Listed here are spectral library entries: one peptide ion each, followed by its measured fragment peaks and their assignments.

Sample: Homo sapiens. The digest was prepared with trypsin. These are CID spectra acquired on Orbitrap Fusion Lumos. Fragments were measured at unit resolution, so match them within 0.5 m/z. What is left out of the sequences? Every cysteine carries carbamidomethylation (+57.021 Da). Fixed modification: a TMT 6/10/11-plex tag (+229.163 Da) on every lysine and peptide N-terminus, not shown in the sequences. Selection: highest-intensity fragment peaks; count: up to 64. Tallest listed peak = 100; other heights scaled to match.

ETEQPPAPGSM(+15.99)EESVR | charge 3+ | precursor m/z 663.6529
266.2 7
376.2 1
407.7 13 b5++
447.9 2
456.3 8
457.3 2
472.3 1
483.0 1
487.3 1
490.3 1
491.8 15 b7++
495.2 2
504.3 65 y9++
518.3 1
540.2 2
573.0 1
588.3 2
589.4 3 b3+
597.5 1
604.9 1
607.3 1
612.4 2 b10++
614.2 1
614.8 1
619.3 1
621.9 1
628.0 5 y12-H2O++
631.8 9
633.8 2
636.9 100 y12++
638.0 1
640.6 2
642.0 3
643.8 2
645.9 4
647.3 5
649.0 2
651.9 3
654.9 5
657.8 3 p-H2O+++
692.4 1
699.5 3 b4-H2O+
716.4 3
717.4 74 b4+
718.5 4 b4+ 13C
806.2 1
815.0 2
870.6 2
899.1 2
910.4 1
912.5 1
965.5 2
981.9 2
982.6 33 b7+
983.8 2 b7+ 13C
995.1 2
1007.6 38 y9+
1008.5 3 y9+ 13C
1078.6 1 y10+
1175.7 7 y11+
1272.7 2 y12+
Confidence: 99%